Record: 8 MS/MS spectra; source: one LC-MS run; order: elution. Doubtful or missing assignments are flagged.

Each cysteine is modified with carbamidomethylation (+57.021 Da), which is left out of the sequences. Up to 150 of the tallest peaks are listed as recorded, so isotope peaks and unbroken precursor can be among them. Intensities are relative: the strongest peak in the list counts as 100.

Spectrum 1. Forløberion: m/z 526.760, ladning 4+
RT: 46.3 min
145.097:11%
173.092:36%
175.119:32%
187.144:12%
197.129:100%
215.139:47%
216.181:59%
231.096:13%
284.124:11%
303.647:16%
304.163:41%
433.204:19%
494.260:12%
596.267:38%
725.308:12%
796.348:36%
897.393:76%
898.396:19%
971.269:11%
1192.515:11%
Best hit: EIATEAVKEHVTAEYEER
Confidence: 0.90
Fragment ions: 145.097 int(AT-CO), 173.092 int(AT), 175.119 y1, 215.139 a2, 231.096 int(TE), 304.163 y2, 433.204 y3, 596.267 y4, 725.308 y5, 796.348 y6, 897.393 y7, 898.396 y7 isotope

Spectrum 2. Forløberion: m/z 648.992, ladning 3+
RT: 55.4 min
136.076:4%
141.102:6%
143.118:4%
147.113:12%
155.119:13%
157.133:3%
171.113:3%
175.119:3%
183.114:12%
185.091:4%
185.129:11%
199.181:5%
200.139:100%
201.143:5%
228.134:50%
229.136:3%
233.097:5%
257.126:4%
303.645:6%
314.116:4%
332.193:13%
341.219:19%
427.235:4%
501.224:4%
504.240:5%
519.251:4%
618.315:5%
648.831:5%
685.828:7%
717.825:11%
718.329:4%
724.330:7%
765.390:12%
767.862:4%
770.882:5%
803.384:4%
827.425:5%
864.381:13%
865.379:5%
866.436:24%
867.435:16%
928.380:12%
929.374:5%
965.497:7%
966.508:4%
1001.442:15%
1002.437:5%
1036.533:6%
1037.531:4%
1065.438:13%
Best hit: NIIAVGAGALHGM(ox)GYGDNAK
Confidence: 0.90
Fragment ions: 136.076 imm Y, 143.118 int(AV-CO), 147.113 y1, 157.133 int(IA-CO), 171.113 int(AV), 185.129 int(IA), 200.139 a2, 201.143 a2 isotope, 228.134 b2, 229.136 b2 isotope, 257.126 int(GAGA), 332.193 y3, 341.219 b3, 504.240 y5, 685.828 y15-CH4SO^2, 717.825 y15^2, 718.329 y15^2 isotope, 724.330 y7, 864.381 y9-CH4SO, 865.379 y9-CH4SO isotope, 928.380 y9, 1001.442 y10-CH4SO, 1002.437 y10-CH4SO isotope, 1065.438 y10

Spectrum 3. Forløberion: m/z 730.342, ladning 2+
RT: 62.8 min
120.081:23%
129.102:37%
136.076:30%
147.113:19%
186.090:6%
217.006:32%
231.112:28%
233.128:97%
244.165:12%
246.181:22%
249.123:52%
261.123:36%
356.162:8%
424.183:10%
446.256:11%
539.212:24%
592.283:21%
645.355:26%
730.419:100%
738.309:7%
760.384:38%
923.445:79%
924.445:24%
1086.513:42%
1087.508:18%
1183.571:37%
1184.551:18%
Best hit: EFPYYDAQAEVK
Confidence: 0.99
Fragment ions: 120.081 imm F, 129.102 y1-H2O, 136.076 imm Y, 147.113 y1, 233.128 int(PY-CO), 246.181 y2, 249.123 a2, 261.123 int(PY), 356.162 b3-H2O, 446.256 y4, 539.212 int(PYYD), 592.283 y10^2, 645.355 y6, 738.309 int(PYYDAQ), 760.384 y7, 923.445 y8, 924.445 y8 isotope, 1086.513 y9, 1087.508 y9 isotope, 1183.571 y10

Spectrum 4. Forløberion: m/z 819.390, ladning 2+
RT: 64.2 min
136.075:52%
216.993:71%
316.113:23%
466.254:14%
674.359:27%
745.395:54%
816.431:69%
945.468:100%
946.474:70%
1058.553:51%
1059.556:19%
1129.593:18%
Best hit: YTDEAIEAAANLSNR
Confidence: 0.90
Fragment ions: 136.075 imm Y, 316.113 int(DEA), 674.359 y6, 745.395 y7, 816.431 y8, 945.468 y9, 946.474 y9 isotope, 1058.553 y10, 1059.556 y10 isotope, 1129.593 y11

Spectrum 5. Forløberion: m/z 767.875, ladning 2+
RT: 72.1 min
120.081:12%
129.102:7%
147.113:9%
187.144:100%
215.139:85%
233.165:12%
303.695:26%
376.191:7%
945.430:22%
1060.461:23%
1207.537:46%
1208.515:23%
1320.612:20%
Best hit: TLIFDYQQEYSK
Confidence: 0.90
Fragment ions: 120.081 imm F, 129.102 y1-H2O, 147.113 y1, 187.144 a2, 215.139 b2, 945.430 y7, 1060.461 y8, 1207.537 y9, 1320.612 y10

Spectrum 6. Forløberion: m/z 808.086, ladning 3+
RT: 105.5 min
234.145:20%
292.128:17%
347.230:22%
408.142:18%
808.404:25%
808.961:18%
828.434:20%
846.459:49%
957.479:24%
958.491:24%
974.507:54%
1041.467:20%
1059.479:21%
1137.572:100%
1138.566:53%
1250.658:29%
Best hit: LTGTNEEISNILYQEQLELSK
Confidence: 0.90
Fragment ions: 234.145 y2, 292.128 int(YQ), 347.230 y3, 828.434 y7-H2O, 846.459 y7, 957.479 y8-NH3, 958.491 y8-NH3 isotope, 974.507 y8, 1041.467 b10-H2O, 1059.479 b10, 1137.572 y9, 1138.566 y9 isotope, 1250.658 y10

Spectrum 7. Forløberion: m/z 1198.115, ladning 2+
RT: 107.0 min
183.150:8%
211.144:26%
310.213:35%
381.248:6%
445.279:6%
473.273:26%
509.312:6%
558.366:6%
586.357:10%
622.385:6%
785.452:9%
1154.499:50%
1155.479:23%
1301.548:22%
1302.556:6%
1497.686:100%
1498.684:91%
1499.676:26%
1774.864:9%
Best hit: IAQPLVYIPVFPGSNSEYDSAK
Confidence: 0.60
Fragment ions: 211.144 int(PL), 310.213 int(PLV), 473.273 int(PLVY), 586.357 int(PLVYI), 622.385 b6, 785.452 b7, 1154.499 y11, 1301.548 y12, 1302.556 y12 isotope, 1497.686 y14, 1498.684 y14 isotope, 1499.676 y14 2nd isotope

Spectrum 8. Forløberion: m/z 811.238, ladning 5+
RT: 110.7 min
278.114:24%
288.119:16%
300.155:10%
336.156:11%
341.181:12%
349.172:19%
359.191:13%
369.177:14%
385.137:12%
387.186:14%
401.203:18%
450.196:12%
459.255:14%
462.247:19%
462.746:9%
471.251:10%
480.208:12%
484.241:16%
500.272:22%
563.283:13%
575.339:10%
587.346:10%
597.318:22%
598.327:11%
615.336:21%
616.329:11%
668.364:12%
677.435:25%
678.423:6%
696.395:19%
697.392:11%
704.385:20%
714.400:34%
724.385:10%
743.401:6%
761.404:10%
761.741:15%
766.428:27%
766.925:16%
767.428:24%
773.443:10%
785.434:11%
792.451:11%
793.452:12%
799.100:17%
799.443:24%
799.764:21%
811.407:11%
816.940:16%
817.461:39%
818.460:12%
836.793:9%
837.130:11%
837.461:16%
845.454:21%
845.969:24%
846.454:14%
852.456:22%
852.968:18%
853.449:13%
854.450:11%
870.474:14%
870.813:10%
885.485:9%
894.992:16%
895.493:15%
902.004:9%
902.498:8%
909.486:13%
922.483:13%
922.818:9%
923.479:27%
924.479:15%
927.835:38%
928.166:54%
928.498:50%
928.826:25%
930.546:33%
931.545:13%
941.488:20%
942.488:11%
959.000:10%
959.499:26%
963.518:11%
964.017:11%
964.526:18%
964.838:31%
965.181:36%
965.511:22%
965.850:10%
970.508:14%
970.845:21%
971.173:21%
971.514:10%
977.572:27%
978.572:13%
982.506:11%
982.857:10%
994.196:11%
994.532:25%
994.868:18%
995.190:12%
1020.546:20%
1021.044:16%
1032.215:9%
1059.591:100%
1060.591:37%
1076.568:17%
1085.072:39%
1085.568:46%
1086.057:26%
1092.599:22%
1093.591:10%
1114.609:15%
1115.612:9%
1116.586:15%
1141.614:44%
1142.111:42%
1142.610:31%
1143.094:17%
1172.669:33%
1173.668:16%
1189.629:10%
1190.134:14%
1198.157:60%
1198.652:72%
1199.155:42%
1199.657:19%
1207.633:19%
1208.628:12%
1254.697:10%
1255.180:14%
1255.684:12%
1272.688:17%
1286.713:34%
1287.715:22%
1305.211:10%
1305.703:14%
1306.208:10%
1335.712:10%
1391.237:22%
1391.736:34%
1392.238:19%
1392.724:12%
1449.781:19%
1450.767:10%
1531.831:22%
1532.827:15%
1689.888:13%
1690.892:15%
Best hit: TLTGELVASSLAQGDTILIENHVGTPVKDDGKDYLIIR
Confidence: 0.99
Fragment ions: 288.119 int(TGE), 300.155 int(GEL), 359.191 int(ASSL), 387.186 int(GDTI), 401.203 int(LTGE), 484.241 b5-H2O, 597.318 b6-H2O, 598.327 b6-H2O isotope, 615.336 b6, 668.364 y11^2, 677.435 y5, 696.395 b7-H2O, 714.400 b7, 761.404 y20^3, 761.741 y20^3 isotope, 766.428 y13^2, 766.925 y13^2 isotope, 767.428 y13^2 2nd isotope, 785.434 b8, 792.451 y6, 799.100 y21^3, 816.940 y14^2, 836.793 y22^3, 837.130 y22^3 isotope, 837.461 y22^3 2nd isotope, 845.454 y15^2, 870.474 y23^3, 870.813 y23^3 isotope, 894.992 y16^2, 895.493 y16^2 isotope, 927.835 y25^3, 928.166 y25^3 isotope, 928.498 y25^3 2nd isotope, 928.826 y25^3 3rd isotope, 941.488 b10-H2O, 942.488 b10-H2O isotope, 959.499 b10, 963.518 y17^2, 964.017 y17^2 isotope, 964.526 y17^2 2nd isotope, 970.508 y26^3, 970.845 y26^3 isotope, 971.173 y26^3 2nd isotope, 971.514 y26^3 3rd isotope, 977.572 y8, 978.572 y8 isotope, 994.196 y27^3, 994.532 y27^3 isotope, 994.868 y27^3 2nd isotope, 1020.546 y18^2, 1021.044 y18^2 isotope, 1076.568 y19-NH3^2, 1085.072 y19^2, 1085.568 y19^2 isotope, 1092.599 y9, 1141.614 y20^2, 1142.111 y20^2 isotope, 1142.610 y20^2 2nd isotope, 1189.629 y10-H2O, 1198.157 y21^2, 1198.652 y21^2 isotope, 1199.155 y21^2 2nd isotope, 1199.657 y21^2 3rd isotope, 1207.633 y10, 1208.628 y10 isotope, 1254.697 y22^2, 1305.211 y23^2, 1305.703 y23^2 isotope, 1306.208 y23^2 2nd isotope, 1335.712 y11, 1391.237 y25^2, 1391.736 y25^2 isotope, 1392.238 y25^2 2nd isotope, 1531.831 y13, 1532.827 y13 isotope, 1689.888 y15, 1690.892 y15 isotope

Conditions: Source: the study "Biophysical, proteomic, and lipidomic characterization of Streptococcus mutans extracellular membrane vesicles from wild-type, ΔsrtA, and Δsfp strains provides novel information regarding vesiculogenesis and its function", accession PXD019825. Organism of origin: Streptococcus mutans serotype C. Sample details: material: cytoplasmic membrane; medium: Terleckyj defined medium; genotype: sfp deletion. For digestion, trypsin was used. Spectrometer: Q Exactive HF.